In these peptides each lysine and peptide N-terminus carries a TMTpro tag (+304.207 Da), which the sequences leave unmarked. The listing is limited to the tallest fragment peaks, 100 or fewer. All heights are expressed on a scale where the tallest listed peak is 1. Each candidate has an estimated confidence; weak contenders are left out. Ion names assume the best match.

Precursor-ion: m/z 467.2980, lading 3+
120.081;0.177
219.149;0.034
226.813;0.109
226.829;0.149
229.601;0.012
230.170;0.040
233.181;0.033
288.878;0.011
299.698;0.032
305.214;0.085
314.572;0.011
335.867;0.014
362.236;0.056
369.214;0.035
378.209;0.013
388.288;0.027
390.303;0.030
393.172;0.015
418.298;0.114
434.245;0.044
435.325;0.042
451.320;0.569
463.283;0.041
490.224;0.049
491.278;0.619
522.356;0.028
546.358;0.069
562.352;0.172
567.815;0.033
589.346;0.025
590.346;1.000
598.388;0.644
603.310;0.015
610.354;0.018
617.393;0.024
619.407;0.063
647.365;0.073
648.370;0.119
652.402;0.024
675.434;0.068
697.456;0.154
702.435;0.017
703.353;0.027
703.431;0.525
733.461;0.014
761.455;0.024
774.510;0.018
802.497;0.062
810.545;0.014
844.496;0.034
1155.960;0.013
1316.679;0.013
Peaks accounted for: 590.346 is b3; 598.388 is y2; 491.278 is b2; 451.320 is y1; 703.431 is b4; 120.081 is Imm-F; 562.352 is a3; 697.456 is y3; 305.214 is cleaved tag; 675.434 is a4; 802.497 is b5; 362.236 is b1; 463.283 is a2; 299.698 is y2 2+; 774.510 is a5; 810.545 is y4
Likeliest peptide: GEVIVFK 98%
Formula: C54[13C]14H112N10[15N]4O16 | Calculated monoisotopic mass: 1398.8732 Da | Mass error: -0.7 ppm | Bonds covered: 6 of 6 | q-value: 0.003 | Protein match: Signal peptidase I (lepB, Q6MPK1) | Order not shown by the fragments: none

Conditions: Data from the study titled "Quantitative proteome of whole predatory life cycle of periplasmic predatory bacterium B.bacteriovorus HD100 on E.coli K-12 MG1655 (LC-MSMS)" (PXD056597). This sample is of Bdellovibrio bacteriovorus HD100 origin. Sample conditions: strain: HD100 and K-12 MG1655; material: cell pellet; genotype: wild type; medium: Ca/HEPES buffer. Peptides were produced with trypsin as the protease. Instrument: Orbitrap Fusion Lumos.